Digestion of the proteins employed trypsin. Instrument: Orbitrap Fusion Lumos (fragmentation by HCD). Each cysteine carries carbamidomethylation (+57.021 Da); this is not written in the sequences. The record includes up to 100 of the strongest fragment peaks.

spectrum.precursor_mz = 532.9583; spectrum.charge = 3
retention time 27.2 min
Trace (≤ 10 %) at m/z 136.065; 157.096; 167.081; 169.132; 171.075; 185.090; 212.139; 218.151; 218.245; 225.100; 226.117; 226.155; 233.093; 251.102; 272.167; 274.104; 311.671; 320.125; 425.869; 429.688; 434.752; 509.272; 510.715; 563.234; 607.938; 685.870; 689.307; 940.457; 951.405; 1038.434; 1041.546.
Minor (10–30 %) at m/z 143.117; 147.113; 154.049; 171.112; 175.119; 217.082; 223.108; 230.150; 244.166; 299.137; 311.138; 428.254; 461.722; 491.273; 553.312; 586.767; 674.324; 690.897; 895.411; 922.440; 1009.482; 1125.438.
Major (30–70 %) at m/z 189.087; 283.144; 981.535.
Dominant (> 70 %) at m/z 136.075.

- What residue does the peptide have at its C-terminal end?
  Lysine, i.e. K.

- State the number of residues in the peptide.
  It has 15 residues.

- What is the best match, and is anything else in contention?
  SEGITKPSLQQPSPK (secure)

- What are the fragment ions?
  147.113	y1+
157.096	y3-H2O++
189.087	a2+
217.082	b2+
226.155	y2-H2O+
244.166	y2+
274.104	b3+
428.254	y4+
491.273	y9++
690.897	y13++
981.535	y9+

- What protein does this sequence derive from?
  Protein piccolo (Pclo, Q9QYX7), residues 200 to 214.

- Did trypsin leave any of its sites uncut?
  No missed sites.